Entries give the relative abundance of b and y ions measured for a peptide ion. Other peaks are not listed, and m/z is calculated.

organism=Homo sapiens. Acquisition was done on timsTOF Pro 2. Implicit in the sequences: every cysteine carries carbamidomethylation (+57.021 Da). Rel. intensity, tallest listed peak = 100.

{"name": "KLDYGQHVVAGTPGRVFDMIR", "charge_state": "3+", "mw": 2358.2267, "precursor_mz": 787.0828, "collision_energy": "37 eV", "msms": [[357.213, 34, "b3"], [419.243, 40, "y3"], [520.277, 15, "b4"], [624.830, 38, "y11 2+"], [790.421, 65, "b15 2+"], [827.946, 34, "y15 2+"], [971.003, 100, "b18 2+"], [1059.531, 49, "y19 2+"], [1111.589, 15, "b10"], [1116.073, 94, "y20 2+"]]}

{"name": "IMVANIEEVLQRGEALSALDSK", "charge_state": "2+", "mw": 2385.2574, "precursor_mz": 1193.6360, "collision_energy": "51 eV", "msms": [[234.145, 89, "y2"], [349.172, 87, "y3"], [462.256, 60, "y4"], [533.293, 94, "y5"], [620.325, 49, "y6"], [804.446, 100, "y8"]]}

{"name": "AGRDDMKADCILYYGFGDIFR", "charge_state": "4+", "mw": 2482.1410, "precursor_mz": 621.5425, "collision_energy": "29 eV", "msms": [[322.187, 36, "y2"], [400.194, 61, "b4"], [435.271, 73, "y3"], [515.221, 73, "b5"], [550.298, 15, "y4"], [607.320, 100, "y5"], [617.271, 86, "b11 2+"], [646.261, 77, "b6"], [673.813, 30, "b12 2+"], [682.356, 59, "y11 2+"], [754.388, 33, "y6"], [755.345, 53, "b13 2+"], [774.356, 45, "b7"], [811.410, 83, "y7"], [845.393, 17, "b8"], [865.387, 30, "b15 2+"], [960.420, 41, "b9"], [974.473, 33, "y8"]]}

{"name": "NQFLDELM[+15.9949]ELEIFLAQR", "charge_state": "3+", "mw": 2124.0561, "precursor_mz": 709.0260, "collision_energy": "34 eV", "msms": [[243.109, 69, "b2"], [374.215, 16, "y3"], [374.229, 18, "y6 2+"], [390.177, 27, "b3"], [487.299, 79, "y4"], [618.288, 55, "b5"], [634.367, 53, "y5"], [747.331, 14, "b6"], [747.451, 16, "y6"], [860.415, 29, "b7"], [876.494, 100, "y7"], [989.578, 66, "y8"], [1118.620, 41, "y9"], [1136.493, 60, "b9"], [1378.620, 15, "b11"]]}

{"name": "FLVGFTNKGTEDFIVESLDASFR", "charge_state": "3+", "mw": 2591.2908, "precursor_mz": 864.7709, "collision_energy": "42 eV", "msms": [[261.160, 46, "b2"], [322.187, 16, "y2"], [409.219, 19, "y3"], [417.250, 16, "b4"], [480.257, 43, "y4"], [512.259, 16, "y9 2+"], [533.290, 6, "b10 2+"], [564.318, 16, "b5"], [595.283, 30, "y5"], [597.811, 30, "b11 2+"], [655.325, 43, "b12 2+"], [665.366, 11, "b6"], [708.367, 6, "y6"], [728.859, 24, "b13 2+"], [785.401, 12, "b14 2+"], [795.400, 38, "y7"], [907.452, 6, "y16 2+"], [907.504, 13, "b8"], [924.442, 100, "y8"], [1014.997, 8, "y18 2+"], [1023.511, 24, "y9"], [1088.531, 7, "y19 2+"], [1117.042, 29, "y20 2+"], [1136.595, 15, "y10"], [1166.576, 13, "y21 2+"], [1194.615, 20, "b11"], [1283.663, 25, "y11"], [1309.642, 16, "b12"], [1456.711, 12, "b13"], [1527.733, 15, "y13"], [1569.795, 7, "b14"], [1685.802, 13, "y15"]]}

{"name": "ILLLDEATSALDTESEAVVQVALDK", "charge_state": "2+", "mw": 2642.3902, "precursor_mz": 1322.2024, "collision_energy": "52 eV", "msms": [[227.175, 45, "b2"], [340.259, 100, "b3"], [375.224, 37, "y3"], [446.261, 48, "y4"], [453.344, 44, "b4"], [545.329, 41, "y5"], [568.370, 41, "b5"], [673.388, 49, "y6"], [697.413, 39, "b6"], [768.450, 26, "b7"], [772.456, 54, "y7"], [869.498, 10, "b8"], [871.525, 10, "y8"], [942.562, 10, "y9"], [956.530, 37, "b9"], [1027.567, 30, "b10"], [1140.651, 10, "b11"], [1158.636, 11, "y11"], [1287.679, 10, "y12"], [1356.726, 29, "b13"], [1388.727, 49, "y13"], [1485.768, 10, "b14"], [1503.754, 49, "y14"], [1616.838, 11, "y15"]]}

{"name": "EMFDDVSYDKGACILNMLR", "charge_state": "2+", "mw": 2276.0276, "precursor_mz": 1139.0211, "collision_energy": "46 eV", "msms": [[419.243, 17, "y3"], [533.286, 47, "y4"], [638.213, 37, "b5"], [737.281, 39, "b6"], [759.455, 20, "y6"], [1175.639, 36, "y10"], [1287.520, 58, "b11"], [1540.761, 17, "y13"], [1639.829, 100, "y14"]]}

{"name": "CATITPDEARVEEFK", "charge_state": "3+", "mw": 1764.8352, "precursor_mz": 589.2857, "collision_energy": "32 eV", "msms": [[294.181, 20, "y2"], [333.123, 31, "b3"], [439.740, 31, "y7 2+"], [446.207, 31, "b4"], [504.261, 15, "y8 2+"], [552.266, 26, "y4"], [561.775, 6, "y9 2+"], [610.301, 100, "y10 2+"], [651.335, 5, "y5"], [660.825, 71, "y11 2+"], [767.891, 11, "y13 2+"], [807.436, 5, "y6"], [878.473, 15, "y7"], [1007.516, 26, "y8"], [1219.595, 11, "y10"], [1320.643, 20, "y11"]]}

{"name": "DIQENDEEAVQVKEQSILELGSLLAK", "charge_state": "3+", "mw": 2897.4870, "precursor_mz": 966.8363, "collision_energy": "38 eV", "msms": [[357.177, 17, "b3"], [444.318, 45, "y4"], [588.372, 15, "y6"], [600.262, 35, "b5"], [878.514, 88, "y16 2+"], [921.921, 78, "b16 2+"], [943.582, 34, "y9"], [973.375, 62, "b8"], [1028.088, 38, "y19 2+"], [1056.666, 100, "y10"], [1092.610, 18, "y20 2+"], [1156.069, 98, "b20 2+"], [1207.145, 15, "y22 2+"], [1228.095, 15, "b22 2+"], [1271.666, 54, "y23 2+"], [1271.757, 17, "y12"], [1335.695, 17, "y24 2+"], [1370.607, 17, "b12"], [1400.800, 77, "y13"]]}

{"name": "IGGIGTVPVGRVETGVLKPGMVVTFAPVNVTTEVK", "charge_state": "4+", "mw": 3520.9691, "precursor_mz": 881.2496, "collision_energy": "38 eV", "msms": [[228.134, 24, "b3"], [341.218, 45, "b4"], [375.224, 7, "y3"], [398.240, 11, "b5"], [445.253, 15, "y8 2+"], [476.271, 10, "y4"], [493.779, 67, "y9 2+"], [499.287, 14, "b6"], [504.303, 16, "b11 2+"], [529.298, 37, "y10 2+"], [553.838, 7, "b12 2+"], [577.319, 31, "y5"], [598.356, 53, "b7"], [602.832, 22, "y11 2+"], [618.359, 17, "b13 2+"], [653.356, 25, "y12 2+"], [668.883, 10, "b14 2+"], [676.388, 30, "y6"], [695.409, 3, "b8"], [697.394, 15, "b15 2+"], [702.890, 4, "y13 2+"], [746.928, 7, "b16 2+"], [752.424, 20, "y14 2+"], [790.430, 21, "y7"], [794.477, 3, "b9"], [803.470, 20, "b17 2+"], [867.517, 18, "b18 2+"], [889.499, 18, "y8"], [894.982, 22, "y17 2+"], [944.554, 26, "b20 2+"], [959.029, 24, "y18 2+"], [986.552, 100, "y9"], [1010.075, 21, "b21 2+"], [1015.571, 23, "y19 2+"], [1057.589, 42, "y10"], [1059.609, 19, "b22 2+"], [1065.106, 4, "y20 2+"], [1093.616, 12, "y21 2+"], [1106.668, 14, "b12"], [1109.143, 11, "b23 2+"], [1144.140, 7, "y22 2+"], [1159.667, 21, "b24 2+"], [1204.657, 30, "y11"], [1208.661, 11, "y23 2+"], [1233.201, 20, "b25 2+"], [1235.711, 13, "b13"], [1258.196, 13, "y24 2+"], [1268.720, 33, "b26 2+"], [1305.705, 39, "y12"], [1317.246, 15, "b27 2+"], [1366.780, 3, "b28 2+"], [1393.780, 13, "b15"], [1404.773, 18, "y13"], [1423.802, 7, "b29 2+"], [1462.818, 11, "y28 2+"], [1492.848, 23, "b16"], [1503.842, 23, "y14"], [1523.860, 10, "b31 2+"], [1605.932, 4, "b17"], [1638.905, 7, "b33 2+"]]}

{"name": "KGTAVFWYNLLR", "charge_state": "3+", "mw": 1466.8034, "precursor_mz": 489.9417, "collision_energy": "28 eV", "msms": [[288.203, 17, "y2"], [358.208, 48, "b4"], [395.716, 40, "b7 2+"], [401.287, 36, "y3"], [457.277, 37, "b5"], [515.330, 100, "y4"], [604.345, 50, "b6"], [678.393, 61, "y5"], [790.425, 19, "b7"], [864.473, 28, "y6"], [953.488, 34, "b8"], [1011.541, 28, "y7"], [1067.531, 27, "b9"]]}

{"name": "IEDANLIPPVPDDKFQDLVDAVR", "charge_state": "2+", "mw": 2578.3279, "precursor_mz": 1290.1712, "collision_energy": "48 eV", "msms": [[656.325, 100, "b6"], [769.409, 15, "b7"], [866.462, 18, "b8"], [915.489, 15, "y8"], [963.515, 62, "b9"], [1305.680, 16, "y11"]]}